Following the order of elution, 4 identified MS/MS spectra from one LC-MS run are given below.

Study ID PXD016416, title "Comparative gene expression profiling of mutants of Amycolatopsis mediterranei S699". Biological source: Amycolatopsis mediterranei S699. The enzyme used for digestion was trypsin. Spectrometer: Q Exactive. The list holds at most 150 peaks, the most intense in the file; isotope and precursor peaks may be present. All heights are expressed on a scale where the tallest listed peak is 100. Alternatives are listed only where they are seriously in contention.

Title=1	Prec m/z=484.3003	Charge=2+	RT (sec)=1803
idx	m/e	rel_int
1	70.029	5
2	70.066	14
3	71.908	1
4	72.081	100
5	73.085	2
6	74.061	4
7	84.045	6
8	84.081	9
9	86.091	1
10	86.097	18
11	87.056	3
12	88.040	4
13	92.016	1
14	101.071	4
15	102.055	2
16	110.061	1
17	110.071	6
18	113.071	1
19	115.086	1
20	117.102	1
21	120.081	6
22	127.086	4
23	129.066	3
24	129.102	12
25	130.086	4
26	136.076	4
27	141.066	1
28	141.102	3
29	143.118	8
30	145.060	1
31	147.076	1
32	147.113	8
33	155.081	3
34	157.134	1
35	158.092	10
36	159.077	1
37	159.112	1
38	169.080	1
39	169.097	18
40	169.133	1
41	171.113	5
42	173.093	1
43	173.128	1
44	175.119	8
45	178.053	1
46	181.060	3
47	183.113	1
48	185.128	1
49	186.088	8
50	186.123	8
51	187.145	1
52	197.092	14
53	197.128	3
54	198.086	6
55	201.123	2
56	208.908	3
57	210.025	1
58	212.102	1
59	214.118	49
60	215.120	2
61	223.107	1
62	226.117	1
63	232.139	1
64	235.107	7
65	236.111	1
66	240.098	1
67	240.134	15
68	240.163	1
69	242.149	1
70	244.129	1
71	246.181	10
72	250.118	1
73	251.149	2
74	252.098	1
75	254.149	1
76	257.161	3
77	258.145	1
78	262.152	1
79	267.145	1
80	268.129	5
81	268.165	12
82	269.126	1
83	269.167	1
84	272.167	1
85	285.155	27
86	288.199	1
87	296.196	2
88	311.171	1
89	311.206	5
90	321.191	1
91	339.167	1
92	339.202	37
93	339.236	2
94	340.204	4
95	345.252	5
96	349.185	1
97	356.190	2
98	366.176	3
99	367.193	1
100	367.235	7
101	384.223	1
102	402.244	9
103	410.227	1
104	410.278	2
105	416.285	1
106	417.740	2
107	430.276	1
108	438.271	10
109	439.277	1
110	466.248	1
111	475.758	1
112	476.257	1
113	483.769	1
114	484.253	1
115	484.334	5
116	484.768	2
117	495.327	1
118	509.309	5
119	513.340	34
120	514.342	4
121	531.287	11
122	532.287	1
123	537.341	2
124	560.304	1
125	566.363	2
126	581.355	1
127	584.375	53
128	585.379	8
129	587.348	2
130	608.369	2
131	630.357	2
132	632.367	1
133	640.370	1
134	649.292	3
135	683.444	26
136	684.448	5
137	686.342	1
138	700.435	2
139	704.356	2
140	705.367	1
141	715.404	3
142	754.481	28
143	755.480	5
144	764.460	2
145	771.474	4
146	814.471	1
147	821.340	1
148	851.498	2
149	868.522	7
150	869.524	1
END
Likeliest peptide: VNAVAPAVVK (confidence 0.99)
Fragment annotation: 72.081 is immonium V, 584.375 is y_6, 214.118 is b_2, 339.202 is internal AVAP, 513.340 is y_5, 754.481 is y_8, 285.155 is b_3, 683.444 is y_7, 169.097 is internal AP, 240.134 is internal APA, 70.066 is immonium P, 197.092 is b_2-17, 268.165 is internal VAP, 129.102 is y_1-18, 158.092 is internal NA-28, 246.181 is y_2, 84.081 is immonium K-17, 585.379 is y_6 M+1, 147.113 is y_1, 186.123 is a_2, 143.118 is internal AV-28, 186.088 is internal NA, 367.235 is internal PAVV, 868.522 is y_9, 345.252 is y_3, 684.448 is y_7 M+1, 755.480 is y_8 M+1, 268.129 is b_3-17, 171.113 is internal AV, 514.342 is y_5 M+1, 130.086 is y_1-17, 340.204 is internal AVAP M+1, 257.161 is a_3, 141.102 is internal AP-28, 87.056 is immonium N, 73.085 is immonium V M+1, 215.120 is b_2 M+1, 356.190 is internal NAVA, 851.498 is y_9-17, 869.524 is y_9 M+1, 367.193 is b_4-17, 384.223 is b_4, 416.285 is y_4, 267.145 is b_3-18, 242.149 is internal AVA, 269.167 is internal VAP M+1

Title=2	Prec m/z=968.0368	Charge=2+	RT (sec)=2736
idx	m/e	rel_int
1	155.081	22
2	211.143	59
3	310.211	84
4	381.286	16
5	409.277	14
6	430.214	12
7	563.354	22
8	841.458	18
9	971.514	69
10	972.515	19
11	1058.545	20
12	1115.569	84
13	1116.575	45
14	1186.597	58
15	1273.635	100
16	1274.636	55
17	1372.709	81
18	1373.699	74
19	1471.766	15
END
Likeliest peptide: GPVPLVVSAGSPTSLAAQAGR (confidence 0.90)
Fragment annotation: 1273.635 is y_14, 1115.569 is y_12, 310.211 is internal VPL, 1372.709 is y_15, 971.514 is y_10, 211.143 is internal PL, 1186.597 is y_13, 1274.636 is y_14 M+1, 1116.575 is y_12 M+1, 563.354 is b_6, 155.081 is b_2, 1058.545 is y_11, 972.515 is y_10 M+1, 841.458 is y_18^2, 1471.766 is y_16, 409.277 is internal VPLV

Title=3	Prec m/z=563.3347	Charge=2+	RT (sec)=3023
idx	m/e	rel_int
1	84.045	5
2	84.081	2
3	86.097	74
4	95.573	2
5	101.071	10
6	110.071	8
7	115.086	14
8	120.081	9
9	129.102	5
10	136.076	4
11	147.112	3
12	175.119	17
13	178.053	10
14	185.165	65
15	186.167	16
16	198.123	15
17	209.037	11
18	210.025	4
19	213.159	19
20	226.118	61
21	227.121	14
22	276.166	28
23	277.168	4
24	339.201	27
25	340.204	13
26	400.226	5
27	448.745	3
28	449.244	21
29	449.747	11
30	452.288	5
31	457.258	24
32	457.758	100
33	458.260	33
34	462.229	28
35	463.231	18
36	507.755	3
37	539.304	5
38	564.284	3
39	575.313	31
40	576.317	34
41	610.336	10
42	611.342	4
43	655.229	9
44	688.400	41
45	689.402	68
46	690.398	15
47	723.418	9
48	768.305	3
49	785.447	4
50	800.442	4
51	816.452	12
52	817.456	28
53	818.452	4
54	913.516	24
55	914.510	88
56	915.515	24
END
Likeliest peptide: VLPQLLGETR (confidence 0.99)
Fragment annotation: 86.097 is immonium L/I, 185.165 is a_2, 688.400 is y_6, 575.313 is y_5, 462.229 is y_4, 276.166 is y_2, 339.201 is internal LPQ, 457.258 is y_8^2, 913.516 is y_8, 213.159 is b_2, 463.231 is y_4 M+1, 175.119 is y_1, 186.167 is a_2 M+1, 340.204 is internal LPQ M+1, 816.452 is y_7, 101.071 is immonium Q, 452.288 is internal LPQL, 84.045 is immonium E-18, 277.168 is y_2 M+1, 448.745 is y_8-17^2

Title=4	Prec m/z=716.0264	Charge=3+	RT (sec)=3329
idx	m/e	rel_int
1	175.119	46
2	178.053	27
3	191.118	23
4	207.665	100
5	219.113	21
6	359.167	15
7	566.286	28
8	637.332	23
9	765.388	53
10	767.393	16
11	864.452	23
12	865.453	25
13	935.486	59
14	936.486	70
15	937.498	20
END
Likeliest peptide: AFFASAPDAGYIAVQAYLDR (confidence 0.90)
Fragment annotation: 935.486 is y_8, 765.388 is y_6, 175.119 is y_1, 566.286 is y_4, 865.453 is y_7 M+1, 864.452 is y_7, 637.332 is y_5, 191.118 is a_2, 219.113 is b_2, 767.393 is y_14-18^2